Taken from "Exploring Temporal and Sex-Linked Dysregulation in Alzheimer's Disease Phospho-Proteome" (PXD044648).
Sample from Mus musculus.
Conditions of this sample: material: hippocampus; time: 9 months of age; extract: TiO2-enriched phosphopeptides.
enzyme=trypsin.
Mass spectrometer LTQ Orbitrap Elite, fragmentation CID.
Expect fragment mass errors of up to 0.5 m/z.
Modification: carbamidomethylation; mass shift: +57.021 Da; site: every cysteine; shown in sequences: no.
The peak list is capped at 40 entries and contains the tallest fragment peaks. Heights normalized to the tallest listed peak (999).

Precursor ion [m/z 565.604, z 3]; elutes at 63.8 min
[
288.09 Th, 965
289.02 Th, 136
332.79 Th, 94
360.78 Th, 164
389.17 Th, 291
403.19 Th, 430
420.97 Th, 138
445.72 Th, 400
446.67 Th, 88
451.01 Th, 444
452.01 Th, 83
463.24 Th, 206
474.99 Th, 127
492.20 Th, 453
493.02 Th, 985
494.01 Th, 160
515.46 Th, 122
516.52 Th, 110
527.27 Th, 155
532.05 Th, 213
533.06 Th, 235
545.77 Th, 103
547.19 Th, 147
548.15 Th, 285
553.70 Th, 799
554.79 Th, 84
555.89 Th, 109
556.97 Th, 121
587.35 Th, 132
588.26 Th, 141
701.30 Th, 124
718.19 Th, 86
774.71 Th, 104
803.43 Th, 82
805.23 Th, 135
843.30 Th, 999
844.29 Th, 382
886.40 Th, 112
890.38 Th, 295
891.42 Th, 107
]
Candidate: QAQS[+79.9663]PGGVSSEVEVLK
Est. probability: 90%
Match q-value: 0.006
Protein match: Liprin-alpha-3 (Ppfia3, P60469)
Position in protein: 139-154
Protein's organism: Mus musculus
Order taken from the database: Q1-V8, S10-E11, V12-V14, L15-K16
Interpreted peaks: b8^2 (403.19); y8^2 (445.72); y8 (890.38); precursor-H3PO4^3 (533.06); b8 (805.23); y5 (587.35); y8 isotope (891.42); b15^2 or y15-H2O^2 (774.71); b11-H2O^2 (545.77); b14^2 (718.19); y7 (803.43)